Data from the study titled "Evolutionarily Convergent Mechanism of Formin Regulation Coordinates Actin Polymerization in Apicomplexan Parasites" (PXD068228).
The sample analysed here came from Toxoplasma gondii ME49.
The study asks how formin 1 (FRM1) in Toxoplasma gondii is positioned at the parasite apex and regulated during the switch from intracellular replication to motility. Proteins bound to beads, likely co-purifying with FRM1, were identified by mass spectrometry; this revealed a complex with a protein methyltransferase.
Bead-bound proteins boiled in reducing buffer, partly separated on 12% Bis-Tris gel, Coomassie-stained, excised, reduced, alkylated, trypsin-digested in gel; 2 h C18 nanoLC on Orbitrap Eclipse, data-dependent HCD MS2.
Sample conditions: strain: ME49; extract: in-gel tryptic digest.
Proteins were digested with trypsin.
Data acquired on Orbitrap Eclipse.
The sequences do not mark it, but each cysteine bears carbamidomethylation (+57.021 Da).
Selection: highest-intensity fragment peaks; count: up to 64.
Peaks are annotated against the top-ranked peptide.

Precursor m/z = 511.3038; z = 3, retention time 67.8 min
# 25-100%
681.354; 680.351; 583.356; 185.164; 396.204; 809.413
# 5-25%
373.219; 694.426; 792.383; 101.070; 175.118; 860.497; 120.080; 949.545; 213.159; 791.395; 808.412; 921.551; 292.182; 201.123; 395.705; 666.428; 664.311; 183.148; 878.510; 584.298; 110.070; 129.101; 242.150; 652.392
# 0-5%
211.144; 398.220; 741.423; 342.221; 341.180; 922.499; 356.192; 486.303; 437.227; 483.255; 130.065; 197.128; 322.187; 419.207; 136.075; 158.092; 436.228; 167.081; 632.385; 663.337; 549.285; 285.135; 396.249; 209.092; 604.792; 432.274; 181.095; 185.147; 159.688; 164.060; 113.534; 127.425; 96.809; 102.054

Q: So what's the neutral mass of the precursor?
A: Using (m/z − 1.00728) × 3, the mass is 1530.890 Da.

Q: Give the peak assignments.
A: 175.118: y_1; 373.219: y_3; 486.303: y_4; 583.356: y_5; 292.182: y_5++; 741.423: y_7; 652.392: y_12++; 694.426: b_6; 878.510: b_8; 949.545: b_9; 158.092: y_1-NH3; 356.192: y_3-NH3; 860.497: b_8-H2O; 201.123: a_2; 666.428: a_6; 921.551: a_9

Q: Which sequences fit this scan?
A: DLLRPVPSAPLPTR
Match probability: 0.99